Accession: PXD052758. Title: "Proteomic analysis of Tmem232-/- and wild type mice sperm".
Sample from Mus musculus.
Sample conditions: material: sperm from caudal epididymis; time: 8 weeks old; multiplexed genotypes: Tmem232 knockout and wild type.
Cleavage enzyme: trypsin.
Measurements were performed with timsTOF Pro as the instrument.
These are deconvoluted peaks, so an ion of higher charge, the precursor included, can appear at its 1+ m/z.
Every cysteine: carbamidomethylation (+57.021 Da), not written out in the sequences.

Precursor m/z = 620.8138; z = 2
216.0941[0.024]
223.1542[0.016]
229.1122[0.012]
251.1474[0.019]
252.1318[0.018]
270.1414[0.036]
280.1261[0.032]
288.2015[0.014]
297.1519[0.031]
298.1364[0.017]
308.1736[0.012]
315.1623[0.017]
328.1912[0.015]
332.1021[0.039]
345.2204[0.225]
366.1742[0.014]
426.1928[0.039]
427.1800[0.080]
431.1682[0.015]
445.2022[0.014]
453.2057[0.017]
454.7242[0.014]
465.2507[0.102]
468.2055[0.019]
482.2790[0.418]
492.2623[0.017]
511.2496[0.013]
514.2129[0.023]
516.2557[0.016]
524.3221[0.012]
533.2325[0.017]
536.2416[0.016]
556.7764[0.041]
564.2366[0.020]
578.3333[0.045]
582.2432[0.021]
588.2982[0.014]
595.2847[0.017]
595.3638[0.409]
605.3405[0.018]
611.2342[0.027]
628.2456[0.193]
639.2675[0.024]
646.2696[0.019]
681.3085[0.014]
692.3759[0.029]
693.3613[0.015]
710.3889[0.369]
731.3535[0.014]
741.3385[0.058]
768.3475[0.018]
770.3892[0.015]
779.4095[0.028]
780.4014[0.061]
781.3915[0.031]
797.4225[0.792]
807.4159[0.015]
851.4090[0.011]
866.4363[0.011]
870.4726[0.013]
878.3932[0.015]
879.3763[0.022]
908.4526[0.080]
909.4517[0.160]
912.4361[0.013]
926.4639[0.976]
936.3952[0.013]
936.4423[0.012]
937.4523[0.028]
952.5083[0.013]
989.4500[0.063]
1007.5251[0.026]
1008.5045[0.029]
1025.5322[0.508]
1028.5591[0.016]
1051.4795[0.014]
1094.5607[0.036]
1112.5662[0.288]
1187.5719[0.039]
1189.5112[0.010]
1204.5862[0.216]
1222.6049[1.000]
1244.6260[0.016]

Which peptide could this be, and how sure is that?
1) QSVESDIHGLR	99%

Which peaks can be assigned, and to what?
288.20	y(2)
345.22	y(3)
482.28	y(4)
595.36	y(5)
710.39	y(6)
797.42	y(7)
926.46	y(8)
1025.53	y(9)
1112.57	y(10)
556.78	y(10)++
216.09	b(2)
315.16	b(3)
646.27	b(6)
328.19	y(3)-NH3
465.25	y(4)-NH3
578.33	y(5)-NH3
692.38	y(6)-H2O
693.36	y(6)-NH3
779.41	y(7)-H2O
780.40	y(7)-NH3
908.45	y(8)-H2O
909.45	y(8)-NH3
454.72	y(8)-H2O++
1007.53	y(9)-H2O
1008.50	y(9)-NH3
1094.56	y(10)-H2O
297.15	b(3)-H2O
298.14	b(3)-NH3
426.19	b(4)-H2O
427.18	b(4)-NH3
514.21	b(5)-NH3
628.25	b(6)-H2O
741.34	b(7)-H2O
878.39	b(8)-H2O
879.38	b(8)-NH3
936.40	b(9)-NH3
468.21	b(9)-H2O++
223.15	int IH-CO
251.15	int IH
366.17	int DIH
453.21	int SDIH